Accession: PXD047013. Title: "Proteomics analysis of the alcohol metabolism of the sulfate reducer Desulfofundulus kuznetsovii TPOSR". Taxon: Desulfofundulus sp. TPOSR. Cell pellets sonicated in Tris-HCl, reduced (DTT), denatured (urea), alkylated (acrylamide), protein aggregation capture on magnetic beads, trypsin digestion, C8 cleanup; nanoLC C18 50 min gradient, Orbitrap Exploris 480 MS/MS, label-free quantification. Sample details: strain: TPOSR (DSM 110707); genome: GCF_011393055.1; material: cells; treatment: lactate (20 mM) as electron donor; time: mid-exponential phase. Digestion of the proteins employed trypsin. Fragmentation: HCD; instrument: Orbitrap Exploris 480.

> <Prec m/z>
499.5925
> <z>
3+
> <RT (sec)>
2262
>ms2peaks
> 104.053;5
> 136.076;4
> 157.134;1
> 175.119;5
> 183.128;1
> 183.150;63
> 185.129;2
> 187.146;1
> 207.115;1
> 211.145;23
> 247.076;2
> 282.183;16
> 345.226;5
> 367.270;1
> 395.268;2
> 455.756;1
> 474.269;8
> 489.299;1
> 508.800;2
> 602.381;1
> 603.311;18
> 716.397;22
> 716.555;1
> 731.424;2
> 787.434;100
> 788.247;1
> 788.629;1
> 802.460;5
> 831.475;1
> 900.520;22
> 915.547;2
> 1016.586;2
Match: MDAYTLAELWKR 90%
Modifications: none | Chemical formula: C68H105N17O19S | Calculated monoisotopic mass: 1495.7493 Da | Matched intensity: 10% | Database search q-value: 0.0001 | Measured neutral mass: 1495.756 Da | Order not fixed by the main ion series: M1-D2, A3-Y4, W10-K11
Labelled peaks:
imm M	104.05
imm Y	136.08
y1+	175.12
b2+	247.08
y3+	489.30
y8++	508.80
y4+	602.38
y5+	731.42
y6+	802.46
y7+	915.55
y8+	1016.59